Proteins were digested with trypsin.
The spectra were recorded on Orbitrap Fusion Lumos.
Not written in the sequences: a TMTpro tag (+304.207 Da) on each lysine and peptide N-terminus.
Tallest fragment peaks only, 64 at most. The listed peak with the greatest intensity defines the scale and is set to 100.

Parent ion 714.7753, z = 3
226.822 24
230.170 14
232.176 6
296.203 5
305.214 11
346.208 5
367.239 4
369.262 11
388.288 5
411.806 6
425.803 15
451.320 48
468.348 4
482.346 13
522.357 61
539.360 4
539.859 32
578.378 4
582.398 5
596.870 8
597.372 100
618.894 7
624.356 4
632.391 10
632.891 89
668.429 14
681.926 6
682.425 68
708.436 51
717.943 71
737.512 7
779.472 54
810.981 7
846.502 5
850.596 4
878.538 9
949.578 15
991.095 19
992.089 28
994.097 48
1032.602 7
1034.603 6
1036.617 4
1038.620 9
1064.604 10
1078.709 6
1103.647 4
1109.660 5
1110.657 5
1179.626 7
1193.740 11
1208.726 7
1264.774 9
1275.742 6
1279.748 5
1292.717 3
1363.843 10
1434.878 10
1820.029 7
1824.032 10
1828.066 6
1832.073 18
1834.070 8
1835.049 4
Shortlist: {"KLIDDAVAWAK": "99%"}
Modifications: only the fixed ones | Calculated mass: 2141.3030 Da | Explained intensity: 69% | Bond coverage: 10 of 10 | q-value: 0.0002
Fragment matches:
451.320 → y1+
522.357 → y2+
708.436 → y3+
779.472 → y4+
878.538 → y5+
949.578 → y6+
1064.604 → y7+
1179.626 → y8+
1292.717 → y9+
737.512 → b1+
369.262 → b1++
850.596 → b2+
425.803 → b2++
482.346 → b3++
1078.709 → b4+
539.859 → b4++
1193.740 → b5+
597.372 → b5++
1264.774 → b6+
632.891 → b6++
1363.843 → b7+
682.425 → b7++
1434.878 → b8+
717.943 → b8++
810.981 → b9++
846.502 → b10++
346.208 → y3-NH3++
305.214 → cleaved tag